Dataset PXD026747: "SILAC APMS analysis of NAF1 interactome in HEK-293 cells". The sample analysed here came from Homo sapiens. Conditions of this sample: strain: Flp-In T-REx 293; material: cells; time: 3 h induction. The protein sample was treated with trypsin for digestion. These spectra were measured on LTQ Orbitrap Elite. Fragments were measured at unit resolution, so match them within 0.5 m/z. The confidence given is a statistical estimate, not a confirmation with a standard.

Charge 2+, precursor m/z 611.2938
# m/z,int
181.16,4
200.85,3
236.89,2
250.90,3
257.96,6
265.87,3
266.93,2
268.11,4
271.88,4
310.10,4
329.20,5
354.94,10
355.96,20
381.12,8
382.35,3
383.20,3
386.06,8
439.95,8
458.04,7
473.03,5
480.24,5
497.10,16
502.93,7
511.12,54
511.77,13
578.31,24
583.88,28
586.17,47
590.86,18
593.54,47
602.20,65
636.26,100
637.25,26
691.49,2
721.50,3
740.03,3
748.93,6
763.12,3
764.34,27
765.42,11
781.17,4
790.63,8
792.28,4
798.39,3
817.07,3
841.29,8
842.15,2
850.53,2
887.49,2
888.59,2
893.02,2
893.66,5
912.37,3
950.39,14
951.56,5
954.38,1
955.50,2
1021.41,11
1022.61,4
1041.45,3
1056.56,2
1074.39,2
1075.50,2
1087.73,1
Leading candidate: AEAGEQPGTAER[Label:13C(6)], probability 0.99
Mods: a heavy SILAC label on R12
Precursor error: +0.1 ppm
Matched intensity: 57%
Bonds covered: 8 of 11
Protein: Ribosomal RNA processing protein 1 homolog A (RRP1, P56182)
Protein positions: 404-415
Organism: Homo sapiens
Peak identities:
181.16 → y1
310.10 → y2
329.20 → b4
381.12 → y3
458.04 → b5
511.12 → y10^2
586.17 → b6
602.20 → prec-18^2
636.26 → y6
637.25 → y6 isotope
764.34 → y7
765.42 → y7 isotope
841.29 → b9
842.15 → b9 isotope
912.37 → b10
950.39 → y9
951.56 → y9 isotope
1021.41 → y10
1041.45 → b11